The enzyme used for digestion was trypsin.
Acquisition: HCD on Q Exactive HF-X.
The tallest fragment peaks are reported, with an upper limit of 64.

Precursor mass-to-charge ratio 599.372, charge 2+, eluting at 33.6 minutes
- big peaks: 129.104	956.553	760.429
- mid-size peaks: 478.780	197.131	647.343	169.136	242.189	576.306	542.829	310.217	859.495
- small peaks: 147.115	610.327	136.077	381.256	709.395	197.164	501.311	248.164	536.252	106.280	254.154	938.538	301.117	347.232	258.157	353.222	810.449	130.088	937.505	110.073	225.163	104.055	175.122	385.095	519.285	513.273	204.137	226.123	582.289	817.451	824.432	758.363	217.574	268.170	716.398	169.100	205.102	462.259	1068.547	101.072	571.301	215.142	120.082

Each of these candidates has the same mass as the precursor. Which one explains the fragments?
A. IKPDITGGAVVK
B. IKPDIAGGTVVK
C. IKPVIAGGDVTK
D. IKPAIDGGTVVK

Which one? C, IKPVIAGGDVTK. b and y ions matched: 6 for A, 6 for B, 13 for C and 6 for D.

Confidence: near certain, 99%
Annotation:
- y1-H2O, 129.104
- y1-NH3, 130.088
- y1, 147.115
- internal-PV-CO, 169.136
- internal-PV, 197.131
- b2-NH3, 225.163
- b2, 242.189
- y2, 248.164
- internal-AGGD, 301.117
- internal-PVI, 310.217
- y3, 347.232
- internal-PVIA, 381.256
- y4, 462.259
- y10^2, 478.780
- y5, 519.285
- y11^2, 542.829
- y6, 576.306
- y7, 647.343
- y8, 760.429
- y9, 859.495
- y10-H2O, 938.538
- y10, 956.553